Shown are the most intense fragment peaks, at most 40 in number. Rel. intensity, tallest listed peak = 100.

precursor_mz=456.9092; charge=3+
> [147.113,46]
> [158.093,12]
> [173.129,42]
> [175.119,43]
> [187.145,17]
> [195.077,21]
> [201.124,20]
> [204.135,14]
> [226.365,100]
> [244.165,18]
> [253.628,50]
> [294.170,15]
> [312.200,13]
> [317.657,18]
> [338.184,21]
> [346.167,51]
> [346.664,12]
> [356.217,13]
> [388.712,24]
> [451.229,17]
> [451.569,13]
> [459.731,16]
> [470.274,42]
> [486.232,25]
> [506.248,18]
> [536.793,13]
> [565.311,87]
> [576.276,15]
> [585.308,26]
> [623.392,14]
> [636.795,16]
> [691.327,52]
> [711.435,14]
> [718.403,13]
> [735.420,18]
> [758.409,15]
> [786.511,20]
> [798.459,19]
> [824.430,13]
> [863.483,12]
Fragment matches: 175.119 (y1 +R), 338.184 (y2 +Y), 565.311 (y4 +NI), 735.420 (y6 +GI), 863.483 (y7 +Q), 294.170 (b2 +HR), 506.248 (b4 +PD), 253.628 (b4 2+), 317.657 (b5 2+ +Q), 691.327 (b6 +G), 346.167 (b6 2+), 459.731 (b8 2+ +IN), 158.093 (y1-NH3)
Peptide candidates: {"HRPDQGINIYR": 0.99}
Calculated monoisotopic mass: 1367.7058 Da
Precursor mass error: -0.0 ppm
Backbone bonds with an ion: 8 of 10
Cleavage: one end was not made by the enzyme
Residues whose order the peaks leave open: H1-R2, P3-D4

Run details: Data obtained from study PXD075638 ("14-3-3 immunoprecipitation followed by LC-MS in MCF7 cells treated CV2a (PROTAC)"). This sample is of Homo sapiens origin. For digestion, trypsin was used. Fragment spectra were generated by HCD and measured on Orbitrap Exploris 480.